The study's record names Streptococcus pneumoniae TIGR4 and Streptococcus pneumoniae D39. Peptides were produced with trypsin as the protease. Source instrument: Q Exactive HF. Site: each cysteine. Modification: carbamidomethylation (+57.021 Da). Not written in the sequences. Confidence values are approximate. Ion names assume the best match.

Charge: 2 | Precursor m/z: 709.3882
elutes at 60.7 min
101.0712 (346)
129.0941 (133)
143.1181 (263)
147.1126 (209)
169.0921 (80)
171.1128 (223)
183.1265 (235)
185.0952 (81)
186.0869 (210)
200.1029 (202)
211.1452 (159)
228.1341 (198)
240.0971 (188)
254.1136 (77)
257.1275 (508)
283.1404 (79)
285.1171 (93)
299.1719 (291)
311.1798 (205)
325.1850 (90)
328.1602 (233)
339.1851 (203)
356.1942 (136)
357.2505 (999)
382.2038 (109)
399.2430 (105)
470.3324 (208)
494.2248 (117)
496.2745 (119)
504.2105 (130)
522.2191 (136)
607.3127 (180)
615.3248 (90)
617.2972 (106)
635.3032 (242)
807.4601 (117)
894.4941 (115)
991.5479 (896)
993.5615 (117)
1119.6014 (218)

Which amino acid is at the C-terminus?
Lysine (K)

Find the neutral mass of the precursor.
Result 1416.762 Da; calc: (m/z − 1.00728) × 2.

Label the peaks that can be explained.
357.25 -> y3 | 991.55 -> y9 | 101.07 -> imm Q | 299.17 -> b3 | 143.12 -> a2 | 635.30 -> internal PSSSYL | 328.16 -> internal AQGA | 171.11 -> b2 | 1119.60 -> y11 | 186.09 -> internal QG | 147.11 -> y1 | 470.33 -> y4 | 200.10 -> internal AQ | 211.15 -> internal LP | 356.19 -> b4 | 522.22 -> internal PSSSY | 496.27 -> y9^2 | 807.46 -> y7 | 894.49 -> y8 | 615.32 -> y12-18^2

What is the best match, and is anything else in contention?
VAQGAPSSSYLPLK
Confidence: very high

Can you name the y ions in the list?
y1, y3, y4, y7, y8, y9 and y11.

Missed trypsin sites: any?
No missed cleavages.